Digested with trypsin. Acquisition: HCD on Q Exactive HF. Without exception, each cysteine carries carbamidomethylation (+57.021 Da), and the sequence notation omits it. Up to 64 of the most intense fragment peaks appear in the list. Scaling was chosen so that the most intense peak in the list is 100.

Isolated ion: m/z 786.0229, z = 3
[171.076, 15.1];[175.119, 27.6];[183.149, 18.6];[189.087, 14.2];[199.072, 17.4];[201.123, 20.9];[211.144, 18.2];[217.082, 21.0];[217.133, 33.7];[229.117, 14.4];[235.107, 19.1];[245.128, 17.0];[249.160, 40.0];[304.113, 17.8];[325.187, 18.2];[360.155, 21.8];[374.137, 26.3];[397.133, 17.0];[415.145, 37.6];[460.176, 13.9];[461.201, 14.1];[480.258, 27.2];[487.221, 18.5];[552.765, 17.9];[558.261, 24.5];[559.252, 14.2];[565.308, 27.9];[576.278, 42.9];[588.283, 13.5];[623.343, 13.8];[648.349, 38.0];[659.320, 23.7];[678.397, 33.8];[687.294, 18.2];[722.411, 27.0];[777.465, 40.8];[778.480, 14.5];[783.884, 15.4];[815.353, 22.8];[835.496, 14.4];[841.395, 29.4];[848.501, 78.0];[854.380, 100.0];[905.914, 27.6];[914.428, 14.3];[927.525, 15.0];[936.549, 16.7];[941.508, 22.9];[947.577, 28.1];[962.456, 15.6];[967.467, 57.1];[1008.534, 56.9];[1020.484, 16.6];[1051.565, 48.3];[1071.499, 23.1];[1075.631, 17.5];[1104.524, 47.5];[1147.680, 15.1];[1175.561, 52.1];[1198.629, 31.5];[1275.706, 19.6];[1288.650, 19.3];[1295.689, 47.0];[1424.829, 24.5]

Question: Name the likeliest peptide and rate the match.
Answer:
1) ESTDLEDMFIAHIGAMDSFAR (99%)

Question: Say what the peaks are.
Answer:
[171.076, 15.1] [?];[175.119, 27.6] [y1];[183.149, 18.6] [?];[189.087, 14.2] [a2];[199.072, 17.4] [b2-H2O];[201.123, 20.9] [?];[211.144, 18.2] [?];[217.082, 21.0] [b2];[217.133, 33.7] [?];[229.117, 14.4] [?];[235.107, 19.1] [?];[245.128, 17.0] [?];[249.160, 40.0] [?];[304.113, 17.8] [internal STD];[325.187, 18.2] [?];[360.155, 21.8] [?];[374.137, 26.3] [?];[397.133, 17.0] [?];[415.145, 37.6] [b4-H2O];[460.176, 13.9] [?];[461.201, 14.1] [?];[480.258, 27.2] [y4];[487.221, 18.5] [?];[552.765, 17.9] [y10(2+)];[558.261, 24.5] [?];[559.252, 14.2] [?];[565.308, 27.9] [?];[576.278, 42.9] [?];[588.283, 13.5] [y11(2+)];[623.343, 13.8] [?];[648.349, 38.0] [?];[659.320, 23.7] [?];[678.397, 33.8] [?];[687.294, 18.2] [?];[722.411, 27.0] [?];[777.465, 40.8] [?];[778.480, 14.5] [?];[783.884, 15.4] [y14(2+)];[815.353, 22.8] [?];[835.496, 14.4] [?];[841.395, 29.4] [y15(2+)];[848.501, 78.0] [?];[854.380, 100.0] [y8];[905.914, 27.6] [y16(2+)];[914.428, 14.3] [?];[927.525, 15.0] [?];[936.549, 16.7] [?];[941.508, 22.9] [?];[947.577, 28.1] [?];[962.456, 15.6] [y17(2+)];[967.467, 57.1] [y9];[1008.534, 56.9] [?];[1020.484, 16.6] [?];[1051.565, 48.3] [?];[1071.499, 23.1] [?];[1075.631, 17.5] [?];[1104.524, 47.5] [y10];[1147.680, 15.1] [?];[1175.561, 52.1] [y11];[1198.629, 31.5] [?];[1275.706, 19.6] [?];[1288.650, 19.3] [y12];[1295.689, 47.0] [?];[1424.829, 24.5] [?]
Looks chimeric with: YLPFDTIVTFEVK (2+), giving 623.34 y5, 722.41 y6, 835.50 y7, 1051.57 y9, 1198.63 y10, 1295.69 y11